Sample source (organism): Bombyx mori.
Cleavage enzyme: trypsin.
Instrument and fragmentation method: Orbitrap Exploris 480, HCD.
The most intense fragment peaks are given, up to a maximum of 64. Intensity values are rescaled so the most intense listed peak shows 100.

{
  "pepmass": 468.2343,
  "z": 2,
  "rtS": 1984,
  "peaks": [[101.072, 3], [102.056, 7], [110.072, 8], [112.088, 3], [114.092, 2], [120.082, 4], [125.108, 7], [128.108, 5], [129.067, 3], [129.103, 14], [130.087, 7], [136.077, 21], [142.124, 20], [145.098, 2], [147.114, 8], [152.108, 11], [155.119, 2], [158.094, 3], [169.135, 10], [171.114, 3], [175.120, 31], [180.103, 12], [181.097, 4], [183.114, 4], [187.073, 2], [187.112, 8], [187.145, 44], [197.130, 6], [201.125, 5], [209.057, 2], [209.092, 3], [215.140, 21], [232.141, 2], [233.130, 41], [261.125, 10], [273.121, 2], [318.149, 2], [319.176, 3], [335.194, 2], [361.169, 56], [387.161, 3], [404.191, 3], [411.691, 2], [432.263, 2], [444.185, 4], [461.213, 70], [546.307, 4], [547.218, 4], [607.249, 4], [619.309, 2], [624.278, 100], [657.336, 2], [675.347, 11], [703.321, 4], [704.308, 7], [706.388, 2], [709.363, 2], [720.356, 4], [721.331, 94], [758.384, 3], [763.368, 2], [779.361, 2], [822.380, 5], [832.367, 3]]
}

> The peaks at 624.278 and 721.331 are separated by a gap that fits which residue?
Gap 97.053: proline (P), residue mass 97.053.

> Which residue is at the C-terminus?
The residue is arginine (R).

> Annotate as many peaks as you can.
| m/z | ion |
|---|---|
| 175.12 | y1+ +R |
| 404.19 | y3+ +ND |
| 461.21 | y4+ +G |
| 624.28 | y5+ +Y |
| 721.33 | y6+ +P |
| 361.17 | y6++ |
| 822.38 | y7+ +T |
| 411.69 | y7++ |
| 215.14 | b2+ +LT |
| 158.09 | y1-NH3+ |
| 273.12 | y2-NH3+ |
| 387.16 | y3-NH3+ |
| 444.19 | y4-NH3+ |
| 607.25 | y5-NH3+ |
| 703.32 | y6-H2O+ |
| 704.31 | y6-NH3+ |
| 197.13 | b2-H2O+ |
| 187.15 | a2+ |
| 233.13 | PY-CO internal |
| 261.13 | PY internal |
| 318.15 | PYG internal |
| 547.22 | PYGND internal |
| 112.09 | immonium R-NH3 |
| 136.08 | immonium Y |

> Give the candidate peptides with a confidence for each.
{"LTPYGNDR": 0.99}

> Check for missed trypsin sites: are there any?
None present.

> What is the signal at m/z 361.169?
m/z 361.169 = y6++; the last 6 residues (PYGNDR), charge 2+.

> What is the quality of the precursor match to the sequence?
Theory gives m/z 468.2327; the error is then +3.4 ppm.